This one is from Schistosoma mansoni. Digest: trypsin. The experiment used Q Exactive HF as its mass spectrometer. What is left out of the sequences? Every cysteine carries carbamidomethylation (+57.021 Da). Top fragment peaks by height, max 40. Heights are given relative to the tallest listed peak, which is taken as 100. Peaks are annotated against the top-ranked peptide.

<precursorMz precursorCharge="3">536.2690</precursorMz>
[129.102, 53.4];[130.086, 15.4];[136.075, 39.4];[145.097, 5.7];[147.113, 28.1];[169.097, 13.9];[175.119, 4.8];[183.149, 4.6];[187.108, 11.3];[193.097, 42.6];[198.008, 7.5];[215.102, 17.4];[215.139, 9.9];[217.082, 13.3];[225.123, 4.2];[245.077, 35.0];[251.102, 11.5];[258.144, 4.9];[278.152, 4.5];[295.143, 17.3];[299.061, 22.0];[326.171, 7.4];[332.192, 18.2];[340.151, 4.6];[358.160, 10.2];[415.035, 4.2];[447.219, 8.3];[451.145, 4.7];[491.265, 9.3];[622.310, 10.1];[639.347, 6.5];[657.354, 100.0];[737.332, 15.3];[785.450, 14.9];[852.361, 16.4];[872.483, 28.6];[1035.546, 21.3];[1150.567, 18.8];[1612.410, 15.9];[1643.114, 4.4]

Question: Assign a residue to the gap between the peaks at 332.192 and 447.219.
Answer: Delta = 115.027; match: aspartate (D) (residue mass 115.027).

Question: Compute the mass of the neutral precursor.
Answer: With 1.00728 as the proton mass, (m/z − 1.00728) × 3 = 1605.785 Da.

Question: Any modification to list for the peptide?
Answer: No, none.

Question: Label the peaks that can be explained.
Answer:
147.113: y1 +K
332.192: y3 +GQ
447.219: y4 +D
657.354: y6 +PI
785.450: y7 +K
872.483: y8 +S
1035.546: y9 +Y
1150.567: y10 +D
215.102: b2 +VD
129.102: y1-H2O
130.086: y1-NH3
258.144: y2-NH3
639.347: y6-H2O
187.108: a2
217.082: internal DE-CO
245.077: internal DE
251.102: internal YS
326.171: internal PID
340.151: internal DEL-H2O
358.160: internal DEL
136.075: immonium Y

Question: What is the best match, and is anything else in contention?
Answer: VDELDYSKPIDGQK
P(correct): 0.99
Not ruled out: -

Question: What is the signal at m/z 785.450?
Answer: Ion y7 is the peak at m/z 785.450: the last 7 residues (KPIDGQK), charge 1+.

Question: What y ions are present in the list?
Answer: y1, y3, y4, y6, y7, y8, y9 and y10.